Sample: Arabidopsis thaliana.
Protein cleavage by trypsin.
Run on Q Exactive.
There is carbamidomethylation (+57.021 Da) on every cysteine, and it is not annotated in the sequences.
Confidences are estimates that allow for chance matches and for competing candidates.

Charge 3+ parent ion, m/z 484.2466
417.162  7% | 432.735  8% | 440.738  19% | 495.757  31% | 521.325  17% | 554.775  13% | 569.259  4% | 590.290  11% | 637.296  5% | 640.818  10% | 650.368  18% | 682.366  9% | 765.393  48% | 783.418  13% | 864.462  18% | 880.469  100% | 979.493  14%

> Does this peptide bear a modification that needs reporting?
Yes, list deamidation on N8.

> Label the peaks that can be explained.
521.325 y4; 650.368 y5 +E; 765.393 y6 +N[Deamidated]; 864.462 y7 +V; 432.735 y7(2+); 979.493 y8 +D; 554.775 y9(2+) +E; 590.290 y10(2+) +A; 640.818 y11(2+) +T; 569.259 b6-H2O; 417.162 int(TAED)

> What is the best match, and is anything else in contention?
GLTAEDVN[Deamidated]EAFRK
Conf.: secure
Alternative assignments: none found